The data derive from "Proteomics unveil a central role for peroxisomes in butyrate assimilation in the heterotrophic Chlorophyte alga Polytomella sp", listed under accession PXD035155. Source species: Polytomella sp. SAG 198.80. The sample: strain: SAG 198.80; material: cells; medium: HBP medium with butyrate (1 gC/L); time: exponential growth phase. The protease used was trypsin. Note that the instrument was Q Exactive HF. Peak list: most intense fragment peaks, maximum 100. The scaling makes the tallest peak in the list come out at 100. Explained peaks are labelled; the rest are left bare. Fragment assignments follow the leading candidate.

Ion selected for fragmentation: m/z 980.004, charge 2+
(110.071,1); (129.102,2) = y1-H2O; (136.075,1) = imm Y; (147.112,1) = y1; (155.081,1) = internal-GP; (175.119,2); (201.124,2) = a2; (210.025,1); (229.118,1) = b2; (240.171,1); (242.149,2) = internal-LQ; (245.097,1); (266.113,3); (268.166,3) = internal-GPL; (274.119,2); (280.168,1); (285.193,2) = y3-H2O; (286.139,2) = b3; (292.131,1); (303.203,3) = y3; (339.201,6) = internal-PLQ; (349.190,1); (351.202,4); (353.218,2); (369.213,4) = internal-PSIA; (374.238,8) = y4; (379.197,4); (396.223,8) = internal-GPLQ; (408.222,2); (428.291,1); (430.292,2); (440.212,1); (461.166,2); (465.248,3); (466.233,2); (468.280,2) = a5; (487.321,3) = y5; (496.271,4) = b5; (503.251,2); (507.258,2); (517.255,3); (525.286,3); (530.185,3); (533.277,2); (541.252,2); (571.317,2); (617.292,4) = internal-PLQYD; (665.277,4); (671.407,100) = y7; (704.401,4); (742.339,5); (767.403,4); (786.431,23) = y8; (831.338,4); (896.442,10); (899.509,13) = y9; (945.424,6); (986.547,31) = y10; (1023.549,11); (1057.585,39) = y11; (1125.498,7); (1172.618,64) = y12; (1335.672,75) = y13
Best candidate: VEGPLQYDASIDPSIAGVK
Match probability: 99%
Competing matches: none found
Formula: C87H139N21O30
Calculated monoisotopic mass: 1957.9997 Da
Cleavages seen: 14 of 18
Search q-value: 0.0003
From protein: Phosphate acetyltransferase (PPAR00522_LOCUS16379, A0A7S0VCB8)
Residues: 485-503
Neutral mass: 1957.993 Da
Residues whose order the peaks leave open: V1-E2, P4-L5, P13-S14, G17-V18